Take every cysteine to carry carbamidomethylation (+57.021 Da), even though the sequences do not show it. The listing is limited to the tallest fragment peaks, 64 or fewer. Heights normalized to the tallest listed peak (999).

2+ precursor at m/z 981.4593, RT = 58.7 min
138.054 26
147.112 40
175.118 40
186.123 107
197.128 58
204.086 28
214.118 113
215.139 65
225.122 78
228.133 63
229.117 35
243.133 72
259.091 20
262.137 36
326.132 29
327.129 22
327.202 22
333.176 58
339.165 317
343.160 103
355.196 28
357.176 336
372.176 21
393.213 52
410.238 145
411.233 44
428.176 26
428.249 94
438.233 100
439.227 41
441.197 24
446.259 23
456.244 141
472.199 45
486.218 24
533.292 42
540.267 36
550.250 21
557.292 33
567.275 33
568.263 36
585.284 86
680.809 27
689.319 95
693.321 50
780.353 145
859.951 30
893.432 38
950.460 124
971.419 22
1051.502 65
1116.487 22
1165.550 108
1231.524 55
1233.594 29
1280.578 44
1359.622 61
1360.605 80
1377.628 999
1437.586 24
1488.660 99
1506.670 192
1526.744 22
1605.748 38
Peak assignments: y1 147.112, y2 262.137, y3 333.176, y4 446.259, y5 533.292, y6 693.321, y7 780.353, y8 893.432, y9 950.460, y10 1051.502, y11 1165.550, y12 1280.578, y13 1377.628, y13++ 689.319, y14 1506.670, y15 1605.748, b2 243.133, b3 357.176, b4 456.244, b5 585.284, y4-H2O 428.249, y13-H2O 1359.622, y13-NH3 1360.605, y13-NH3++ 680.809, y14-H2O 1488.660, b2-H2O 225.122, b3-H2O 339.165, b4-H2O 438.233, b5-H2O 567.275, b5-NH3 568.263, a2 215.139, a5 557.292, int. NV-CO 186.123, int. NV 214.118, int. LN 228.133, int. VE 229.117, int. PDN 327.129, int. LNV 327.202, int. NVE 343.160, int. PDNT 428.176, int. VEPD 441.197
Rank 1: ELNVEPDNTGLSCSLADK [secure, 99%]
Modified residues: only the fixed ones
Calculated monoisotopic mass: 1960.9048 Da
Error: -0.4 ppm
Matched intensity: 83%
Bonds covered: 16 of 17
Species: Nasonia vitripennis
Measured neutral mass: 1960.904 Da

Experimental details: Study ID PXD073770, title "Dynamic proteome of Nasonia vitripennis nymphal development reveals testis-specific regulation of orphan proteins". Sample species: Nasonia vitripennis. Enzyme used for proteolysis: trypsin. Instrument: Q Exactive HF.